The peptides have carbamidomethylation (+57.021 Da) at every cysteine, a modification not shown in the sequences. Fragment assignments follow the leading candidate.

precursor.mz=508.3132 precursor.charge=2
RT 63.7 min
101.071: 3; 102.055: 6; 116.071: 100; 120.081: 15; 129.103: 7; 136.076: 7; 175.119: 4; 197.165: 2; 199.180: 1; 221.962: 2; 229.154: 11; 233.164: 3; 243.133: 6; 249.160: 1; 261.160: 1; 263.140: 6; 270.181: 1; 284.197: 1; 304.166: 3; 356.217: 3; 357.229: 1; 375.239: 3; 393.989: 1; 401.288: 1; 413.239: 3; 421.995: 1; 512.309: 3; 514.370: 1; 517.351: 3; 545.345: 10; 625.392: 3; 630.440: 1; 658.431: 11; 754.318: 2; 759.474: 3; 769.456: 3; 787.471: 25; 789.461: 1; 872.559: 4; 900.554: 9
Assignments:
* 116.071 = y1 +P
* 229.154 = y2 +L
* 375.239 = b3 +KFV
* 545.345 = b5 +GL
* 658.431 = b6 +L
* 787.471 = b7 +E
* 900.554 = b8 +L
* 357.229 = b3-H2O
* 769.456 = b7-H2O
* 517.351 = a5
* 759.474 = a7
* 872.559 = a8
* 243.133 = LE internal
* 270.181 = VGL internal
* 284.197 = GLL internal
* 304.166 = FVG internal
* 356.217 = LLE internal
* 413.239 = GLLE internal
* 102.055 = immonium E
* 120.081 = immonium F
Call: KFVGLLELP
Assignment confidence: almost certain, 99%
Modifications: none; Molecular formula: C50H82N10O12; Theoretical neutral mass: 1014.6114 Da; Error: +0.5 ppm; Backbone bonds with an ion: 5 of 8; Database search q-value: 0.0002; Observed mass: 1014.612 Da; Residues whose order the peaks leave open: K1-V3, G4-L5

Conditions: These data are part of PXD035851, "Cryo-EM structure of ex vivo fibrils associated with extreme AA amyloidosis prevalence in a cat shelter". The biological source of the sample is Felis catus. Experimental condition: strain: domestic short hair; material: kidney; health: AA amyloidosis with renal failure; setting: animal shelter. The peptides result from digestion with trypsin. Spectra were acquired by HCD fragmentation; the instrument was Q Exactive.